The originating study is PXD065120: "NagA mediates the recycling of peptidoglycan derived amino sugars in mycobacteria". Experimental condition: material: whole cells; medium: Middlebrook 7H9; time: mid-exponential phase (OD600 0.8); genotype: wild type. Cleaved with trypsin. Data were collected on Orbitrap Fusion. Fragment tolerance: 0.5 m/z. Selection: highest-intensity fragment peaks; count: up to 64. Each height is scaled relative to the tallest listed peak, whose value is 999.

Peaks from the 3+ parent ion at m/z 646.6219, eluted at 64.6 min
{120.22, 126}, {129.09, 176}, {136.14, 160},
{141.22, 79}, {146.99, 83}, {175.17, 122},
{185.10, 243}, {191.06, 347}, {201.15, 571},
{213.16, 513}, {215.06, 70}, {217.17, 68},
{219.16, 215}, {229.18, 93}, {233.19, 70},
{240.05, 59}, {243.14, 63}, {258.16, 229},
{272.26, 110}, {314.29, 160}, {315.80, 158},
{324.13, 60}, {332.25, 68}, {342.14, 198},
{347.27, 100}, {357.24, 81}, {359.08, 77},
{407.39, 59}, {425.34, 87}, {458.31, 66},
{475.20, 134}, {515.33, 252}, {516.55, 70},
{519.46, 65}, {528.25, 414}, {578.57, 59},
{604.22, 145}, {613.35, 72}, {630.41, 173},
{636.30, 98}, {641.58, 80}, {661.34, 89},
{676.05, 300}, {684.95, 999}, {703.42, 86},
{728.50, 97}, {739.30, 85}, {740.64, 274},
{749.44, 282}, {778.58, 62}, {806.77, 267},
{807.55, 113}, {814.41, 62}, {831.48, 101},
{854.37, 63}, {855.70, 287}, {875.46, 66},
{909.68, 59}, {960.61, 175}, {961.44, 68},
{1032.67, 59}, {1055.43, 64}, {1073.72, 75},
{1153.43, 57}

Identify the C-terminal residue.
Residue: arginine (R).

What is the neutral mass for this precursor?
M = (m/z − 1.00728) × 3 = 1936.844 Da.

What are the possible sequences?
DLPDEPTDYFDDSRPR
Certainty: 99%
Could also be: none

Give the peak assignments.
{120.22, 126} immonium F, {129.09, 176} ?, {136.14, 160} immonium Y,
{141.22, 79} ?, {146.99, 83} ?, {175.17, 122} y(1)+,
{185.10, 243} ?, {191.06, 347} ?, {201.15, 571} a(2)+,
{213.16, 513} ?, {215.06, 70} ?, {217.17, 68} ?,
{219.16, 215} ?, {229.18, 93} b(2)+, {233.19, 70} ?,
{240.05, 59} ?, {243.14, 63} ?, {258.16, 229} y(4)++,
{272.26, 110} y(2)+, {314.29, 160} ?, {315.80, 158} y(5)++,
{324.13, 60} ?, {332.25, 68} ?, {342.14, 198} ?,
{347.27, 100} ?, {357.24, 81} ?, {359.08, 77} ?,
{407.39, 59} ?, {425.34, 87} ?, {458.31, 66} ?,
{475.20, 134} ?, {515.33, 252} y(4)+, {516.55, 70} ?,
{519.46, 65} y(8)-H2O++, {528.25, 414} y(8)++, {578.57, 59} ?,
{604.22, 145} ?, {613.35, 72} y(5)-NH3+, {630.41, 173} y(5)+,
{636.30, 98} y(10)++, {641.58, 80} ?, {661.34, 89} ?,
{676.05, 300} y(11)-H2O++, {684.95, 999} y(11)++, {703.42, 86} b(12)-H2O++,
{728.50, 97} ?, {739.30, 85} ?, {740.64, 274} ?,
{749.44, 282} y(12)++, {778.58, 62} ?, {806.77, 267} y(13)++,
{807.55, 113} ?, {814.41, 62} ?, {831.48, 101} ?,
{854.37, 63} ?, {855.70, 287} y(14)++, {875.46, 66} y(7)-NH3+,
{909.68, 59} ?, {960.61, 175} ?, {961.44, 68} ?,
{1032.67, 59} ?, {1055.43, 64} y(8)+, {1073.72, 75} ?,
{1153.43, 57} ?